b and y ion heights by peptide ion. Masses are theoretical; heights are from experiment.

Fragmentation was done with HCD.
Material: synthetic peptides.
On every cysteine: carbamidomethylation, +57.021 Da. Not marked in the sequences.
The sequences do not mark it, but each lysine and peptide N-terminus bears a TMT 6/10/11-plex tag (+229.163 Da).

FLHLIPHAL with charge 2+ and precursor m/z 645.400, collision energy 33
- 203.1390|1 y2
- 340.1979|25 y3
- 370.7365|23 b4^2
- 377.2386|9 b1
- 427.2785|17 b5^2
- 437.2507|90 y4
- 475.8049|4 b6^2
- 490.3227|17 b2
- 544.3344|25 b7^2
- 550.3348|3 y5
- 579.8529|10 b8^2
- 627.3816|47 b3
- 740.4656|77 b4
- 853.5497|100 b5

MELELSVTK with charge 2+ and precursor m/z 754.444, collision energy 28
- 361.2107|56 b1
- 376.2757|60 y1
- 477.3234|80 y2
- 490.2533|78 b2
- 576.3918|37 y3
- 603.3373|50 b3
- 663.4238|91 y4
- 732.3799|100 b4
- 776.5079|76 y5
- 845.4640|63 b5
- 905.5505|45 y6
- 932.4960|29 b6
- 1018.6346|38 y7
- 1031.5645|20 b7
- 1132.6122|18 b8
- 1147.6771|30 y8

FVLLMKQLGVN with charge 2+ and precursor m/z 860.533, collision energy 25
- 377.2386|7 b1
- 476.3070|9 b2
- 530.2933|2 y5
- 589.3911|8 b3
- 595.8904|6 b6^2
- 659.9197|15 b7^2
- 702.4752|9 b4
- 716.4617|50 b8^2
- 744.9725|23 b9^2
- 794.5067|100 b10^2
- 833.5156|7 b5
- 887.5512|8 y6
- 1018.5917|6 y7
- 1131.6758|3 y8
- 1190.7736|3 b6
- 1244.7598|3 y9
- 1343.8282|3 y10

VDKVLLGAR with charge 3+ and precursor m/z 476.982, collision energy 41
- 175.1190|100 y1
- 246.1561|6 y2
- 303.1775|20 y3
- 329.2386|20 b1
- 401.2654|57 b3^2
- 416.2616|22 y4
- 444.2656|61 b2
- 450.7996|94 b4^2
- 493.3396|93 y7^2
- 507.3416|96 b5^2
- 529.3456|25 y5
- 550.8531|21 y8^2
- 563.8837|28 b6^2
- 592.3943|44 b7^2
- 628.4141|32 y6
- 801.5234|2 b3
- 900.5919|2 b4
- 1013.6760|2 b5

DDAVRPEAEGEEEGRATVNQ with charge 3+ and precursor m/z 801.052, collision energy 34
- 147.0764|28 y1
- 261.1194|45 y2
- 345.1971|40 b1
- 360.1878|4 y3
- 393.7190|93 b5^2
- 442.2454|9 b6^2
- 460.2241|100 b2
- 461.2354|13 y4
- 506.7667|51 b7^2
- 531.2612|54 b3
- 532.2725|9 y5
- 542.2852|11 b8^2
- 606.8065|49 b9^2
- 630.3297|35 b4
- 635.3173|12 b10^2
- 688.3737|2 y6
- 699.8386|41 b11^2
- 745.3951|31 y7
- 764.3599|45 b12^2
- 808.3633|2 y15^2
- 828.8812|34 b13^2
- 857.3919|18 b14^2
- 874.4377|13 y8
- 886.4139|3 y16^2
- 935.9481|3 y17^2
- 971.4667|38 y18^2
- 1003.4803|11 y9
- 1021.4849|2 b17^2
- 1028.9801|19 y19^2
- 1071.0190|1 b18^2
- 1128.0405|2 b19^2
- 1132.5229|3 y10
- 1189.5443|18 y11
- 1212.6058|1 b9
- 1318.5869|6 y12
- 1389.6240|9 y13
- 1518.6666|1 y14
- 1615.7195|10 y15

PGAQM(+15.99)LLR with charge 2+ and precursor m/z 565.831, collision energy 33
- 175.1190|100 y1
- 288.2030|6 y2
- 384.2444|8 b2
- 401.2871|7 y3
- 455.2816|14 b3
- 548.3225|7 y4
- 583.3401|23 b4
- 730.3755|26 b5
- 747.4182|39 y6
- 804.4396|7 y7
- 843.4596|20 b6
- 956.5436|15 b7